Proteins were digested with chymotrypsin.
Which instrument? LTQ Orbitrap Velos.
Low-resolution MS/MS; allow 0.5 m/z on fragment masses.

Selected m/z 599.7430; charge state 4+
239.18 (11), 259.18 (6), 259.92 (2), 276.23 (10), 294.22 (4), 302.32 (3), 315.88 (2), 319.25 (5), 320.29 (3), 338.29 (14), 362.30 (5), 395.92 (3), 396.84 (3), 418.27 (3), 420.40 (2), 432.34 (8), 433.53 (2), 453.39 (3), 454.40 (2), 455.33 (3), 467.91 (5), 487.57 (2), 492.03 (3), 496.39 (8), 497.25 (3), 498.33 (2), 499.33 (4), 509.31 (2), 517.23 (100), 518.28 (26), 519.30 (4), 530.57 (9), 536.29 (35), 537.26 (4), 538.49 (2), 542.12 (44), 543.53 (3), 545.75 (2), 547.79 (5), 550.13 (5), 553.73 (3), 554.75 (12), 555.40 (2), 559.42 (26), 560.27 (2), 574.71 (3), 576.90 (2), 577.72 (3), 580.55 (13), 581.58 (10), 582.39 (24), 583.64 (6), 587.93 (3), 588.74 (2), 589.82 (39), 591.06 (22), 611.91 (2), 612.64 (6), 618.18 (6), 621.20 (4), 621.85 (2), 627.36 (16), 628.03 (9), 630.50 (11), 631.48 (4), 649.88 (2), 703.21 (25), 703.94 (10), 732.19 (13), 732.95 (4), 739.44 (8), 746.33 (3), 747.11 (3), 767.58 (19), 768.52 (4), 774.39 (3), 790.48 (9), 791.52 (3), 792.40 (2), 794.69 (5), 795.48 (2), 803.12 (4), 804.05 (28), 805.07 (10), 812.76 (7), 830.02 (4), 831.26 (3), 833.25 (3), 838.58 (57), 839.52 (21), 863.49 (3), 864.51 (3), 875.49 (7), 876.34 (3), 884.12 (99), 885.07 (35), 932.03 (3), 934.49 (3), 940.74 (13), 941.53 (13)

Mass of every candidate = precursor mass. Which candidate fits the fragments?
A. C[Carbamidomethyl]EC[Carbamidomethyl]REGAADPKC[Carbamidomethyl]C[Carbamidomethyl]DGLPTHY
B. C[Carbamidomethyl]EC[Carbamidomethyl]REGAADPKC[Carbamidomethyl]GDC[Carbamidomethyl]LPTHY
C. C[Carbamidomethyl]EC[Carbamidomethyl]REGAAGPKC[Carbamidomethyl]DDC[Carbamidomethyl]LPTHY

Candidate C. Matching the b and y ions to the spectrum gives 25 for A, 31 for B and 33 for C.

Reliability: almost certain
Interpreted peaks:
ion	m/z
y4	517.23
b15(2+)	884.12
b15(3+)	589.82
b14(2+)	804.05
y4 isotope	518.28
y11(2+) or y18(3+)	703.21
y13(2+)	767.58
b16(3+)	627.36
y12(2+)	732.19
b16(2+)	940.74
y15(3+)	554.75
y5	630.50
y6	790.48
b9(2+)	496.39
b7(2+)	432.34
y2	319.25
y5 isotope	631.48
y6 isotope	791.52
b8	934.49